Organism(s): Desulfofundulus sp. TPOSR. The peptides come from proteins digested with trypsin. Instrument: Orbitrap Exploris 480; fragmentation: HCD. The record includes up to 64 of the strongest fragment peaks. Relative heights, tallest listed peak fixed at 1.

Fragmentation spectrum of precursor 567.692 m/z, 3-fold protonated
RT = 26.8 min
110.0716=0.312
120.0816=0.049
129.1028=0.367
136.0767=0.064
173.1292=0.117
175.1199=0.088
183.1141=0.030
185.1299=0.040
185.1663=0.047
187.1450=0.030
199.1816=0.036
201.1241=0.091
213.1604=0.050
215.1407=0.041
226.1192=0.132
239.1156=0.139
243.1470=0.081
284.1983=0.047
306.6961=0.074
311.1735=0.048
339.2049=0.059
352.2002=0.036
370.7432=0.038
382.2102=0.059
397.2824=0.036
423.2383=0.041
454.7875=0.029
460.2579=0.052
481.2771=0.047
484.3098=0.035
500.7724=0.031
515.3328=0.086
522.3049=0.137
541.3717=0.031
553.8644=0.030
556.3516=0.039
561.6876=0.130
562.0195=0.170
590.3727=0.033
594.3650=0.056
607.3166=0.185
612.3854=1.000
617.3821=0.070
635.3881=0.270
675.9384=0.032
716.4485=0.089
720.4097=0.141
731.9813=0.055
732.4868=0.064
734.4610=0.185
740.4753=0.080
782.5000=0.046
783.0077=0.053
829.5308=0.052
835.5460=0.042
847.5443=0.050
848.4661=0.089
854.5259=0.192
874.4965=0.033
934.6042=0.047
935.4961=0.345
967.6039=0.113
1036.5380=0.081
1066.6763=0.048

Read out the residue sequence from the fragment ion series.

The precursor ion (m/z 567.692, charge 3+) has a neutral mass of 1700.054 Da.

y series | from C-terminus | start H2O + H+ (19.018):
y1 175.1199: +156.1021 = R
y 515.3328: +340.2129 = residues not identified by this step
y 612.3854: +97.0526 = P
y 740.4753: +128.0899 = K
y 854.5259: +114.0506 = N
y 967.6039: +113.0780 = L/I
y 1066.6763: +99.0724 = V
Final y -> MH+: 634.39 = residues not identified by this step

Reading from the N-terminal end, the b series starts at a proton (1.007):
b2 239.1156: +238.1083 = a gap that may be H + T (this step gives no order)
b3 352.2002: +113.0846 = L/I
b4 423.2383: +71.0381 = A
b5 522.3049: +99.0666 = V
b6 635.3881: +113.0832 = L/I
b7 734.4610: +99.0729 = V
b8 847.5443: +113.0833 = L/I

These singly charged ions give only part of the sequence: <gap 238.1083>LAVLVLNKP<gap 340.2129>R. Read L as L or I.

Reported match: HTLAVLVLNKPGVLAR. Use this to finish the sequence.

238.1083 = HT (calculated 238.107)
340.2129 = GVLA (calculated 340.211)
Its calculated mass is 1700.046 Da, and the precursor gives 1700.054.

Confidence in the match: very high
Fragment ions: 175.1199 -> y(1) +R | 515.3328 -> y(5) | 612.3854 -> y(6) +P | 306.6961 -> y(6)++ | 740.4753 -> y(7) +K | 370.7432 -> y(7)++ | 854.5259 -> y(8) +N | 967.6039 -> y(9) +L | 484.3098 -> y(9)++ | 1066.6763 -> y(10) +V | 731.9813 -> y(14)++ | 782.5000 -> y(15)++ +T | 239.1156 -> b(2) +HT | 352.2002 -> b(3) +L | 423.2383 -> b(4) +A | 522.3049 -> b(5) +V | 635.3881 -> b(6) +L | 734.4610 -> b(7) +V | 847.5443 -> b(8) +L | 617.3821 -> b(6)-H2O | 716.4485 -> b(7)-H2O | 829.5308 -> b(8)-H2O | 561.6876 -> prec-H2O+++ | 562.0195 -> prec-NH3+++ | 185.1299 -> int LA | 185.1663 -> int VL-CO | 187.1450 -> int TL-CO | 213.1604 -> int VL | 215.1407 -> int TL | 243.1470 -> int NK | 284.1983 -> int LAV | 397.2824 -> int LAVL | 110.0716 -> immonium H | 732.4868 -> y(14)++ isotope | 783.0077 -> y(15)++ isotope